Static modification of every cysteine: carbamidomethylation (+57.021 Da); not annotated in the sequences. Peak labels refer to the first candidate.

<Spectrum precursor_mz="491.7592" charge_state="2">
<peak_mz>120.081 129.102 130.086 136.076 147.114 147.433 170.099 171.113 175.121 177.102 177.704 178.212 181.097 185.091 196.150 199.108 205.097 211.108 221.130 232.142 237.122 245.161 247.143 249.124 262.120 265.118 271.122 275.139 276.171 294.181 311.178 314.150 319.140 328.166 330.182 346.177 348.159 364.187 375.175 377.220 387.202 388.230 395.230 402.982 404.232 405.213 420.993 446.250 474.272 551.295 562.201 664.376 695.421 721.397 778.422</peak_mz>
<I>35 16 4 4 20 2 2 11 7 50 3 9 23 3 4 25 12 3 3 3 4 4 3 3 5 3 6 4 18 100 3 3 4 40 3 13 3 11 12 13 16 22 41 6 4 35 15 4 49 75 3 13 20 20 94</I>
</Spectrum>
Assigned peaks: 120.081 is Imm-F; 136.076 is Imm-Y; 175.121 is y1; 177.102 is a2; 205.097 is b2; 232.142 is y2; 262.120 is b3; 319.140 is b4; 388.230 is y4; 551.295 is y5; 664.376 is y6; 721.397 is y7; 778.422 is y8
Sequence: GFGGIYGVGR, 99%
Modified residues: none | Calculated monoisotopic mass: 981.5032 Da | Mass error: +0.6 ppm | Cleavages seen: 7 of 9 | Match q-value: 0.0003 | Protein: Probable aminopeptidase NPEPL1 isoform X1 (LOC113494458, A0A7E5VJU0) | Protein positions: 270-279 | Taxon: Trichoplusia ni | Measured neutral mass: 981.504 Da

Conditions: Organisms in this study: Spodoptera frugiperda and Trichoplusia ni. The sample: strain: High Five; material: cells; extract: tryptic peptides, high pH reversed-phase prefractionated; method: MaxQuant Andromeda peak list, HCD FTMS. The protein sample was treated with trypsin for digestion. Where isotope peaks gave a fragment's charge, it was converted to its singly charged m/z.